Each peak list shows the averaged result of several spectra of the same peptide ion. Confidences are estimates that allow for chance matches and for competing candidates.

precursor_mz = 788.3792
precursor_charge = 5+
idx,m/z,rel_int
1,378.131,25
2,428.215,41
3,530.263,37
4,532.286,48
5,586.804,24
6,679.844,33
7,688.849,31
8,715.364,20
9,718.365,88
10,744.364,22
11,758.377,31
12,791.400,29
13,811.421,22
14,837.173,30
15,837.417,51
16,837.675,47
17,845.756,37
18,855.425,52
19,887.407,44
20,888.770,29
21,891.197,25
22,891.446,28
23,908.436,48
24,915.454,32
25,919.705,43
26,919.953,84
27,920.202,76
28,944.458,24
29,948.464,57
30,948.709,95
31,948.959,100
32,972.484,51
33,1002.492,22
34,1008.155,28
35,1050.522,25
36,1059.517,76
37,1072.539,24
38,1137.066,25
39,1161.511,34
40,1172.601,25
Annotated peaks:
532.29  y5
718.37  y6 +W
855.43  y7 +H
428.22  y7 2+
1002.49  y8 +F
1059.52  y9 +G
530.26  y9 2+
1172.60  y10 +L
586.80  y10 2+
679.84  y11 2+ +W
744.36  y12 2+ +E
908.44  y15 2+ +NDV
972.48  y16 2+ +K
1072.54  y18 2+ +SI
715.36  y18 3+
1137.07  y19 2+ +E
758.38  y19 3+
791.40  y20 3+ +V
845.76  y21 3+ +Y
888.77  y22 3+ +E
1050.52  y26 3+
378.13  b3 +FDD
1161.51  b10
837.42  y7-H2O
Best hit: FDDTNPVKEDIEYVESIKNDVEWLGFHWSGNVR
Probability: 0.99
Elemental formula: C178H257N45O57
Calculated monoisotopic mass: 3936.8595 Da
Backbone bonds with an ion: 18 of 32
Source protein: Glutamine--tRNA ligase (glnS, P00962)
Location: 66-98
Organism: Escherichia coli
Stretches of unproven order: F1-D3, T4-V7, K8-D10, S16-I17, N19-V21, S29-R33

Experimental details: The sample was prepared from Escherichia coli. Precursors were fragmented using HCD.